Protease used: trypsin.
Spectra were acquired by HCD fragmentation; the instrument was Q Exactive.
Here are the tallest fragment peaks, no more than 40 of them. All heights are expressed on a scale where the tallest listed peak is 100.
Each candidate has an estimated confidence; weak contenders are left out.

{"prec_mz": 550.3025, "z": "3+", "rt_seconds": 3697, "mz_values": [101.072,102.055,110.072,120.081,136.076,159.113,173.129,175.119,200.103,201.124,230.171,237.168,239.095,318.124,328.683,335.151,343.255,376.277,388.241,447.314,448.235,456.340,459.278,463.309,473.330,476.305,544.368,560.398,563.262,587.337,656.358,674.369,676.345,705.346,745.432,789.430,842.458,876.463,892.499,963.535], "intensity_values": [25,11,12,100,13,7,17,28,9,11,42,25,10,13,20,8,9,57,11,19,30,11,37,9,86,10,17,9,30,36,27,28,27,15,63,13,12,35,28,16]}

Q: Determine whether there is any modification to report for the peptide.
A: Yes: a TMT 6/10/11-plex tag on the N-terminus and carbamidomethylation on C12.

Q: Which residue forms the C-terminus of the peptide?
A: It is arginine (R).

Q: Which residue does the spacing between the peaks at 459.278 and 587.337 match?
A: The distance between the peaks is 128.059, which fits the residue mass of glutamine (Q), 128.059.

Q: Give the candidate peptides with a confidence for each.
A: {"(tmt)-TGAQSVSLLDLC(cam)R": 0.99}

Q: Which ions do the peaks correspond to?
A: 230.171 [tag ion], 459.278 [b3], 587.337 [b4], 876.463 [y7], 563.262 [y4], 448.235 [y3], 175.119 [y1], 674.369 [b5], 656.358 [b5-H2O], 676.345 [y5], 101.072 [imm(Q)], 318.124 [y2-NH3], 789.430 [y6], 842.458 [b7-H2O], 388.241 [b2], 335.151 [y2]

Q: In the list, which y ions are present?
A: y1, y2, y3, y4, y5, y6 and y7.

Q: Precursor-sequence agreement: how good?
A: Error in ppm: +2.4 (calculated m/z 550.3012).

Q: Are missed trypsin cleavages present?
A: No site was missed.

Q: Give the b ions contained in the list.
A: b2, b3, b4 and b5.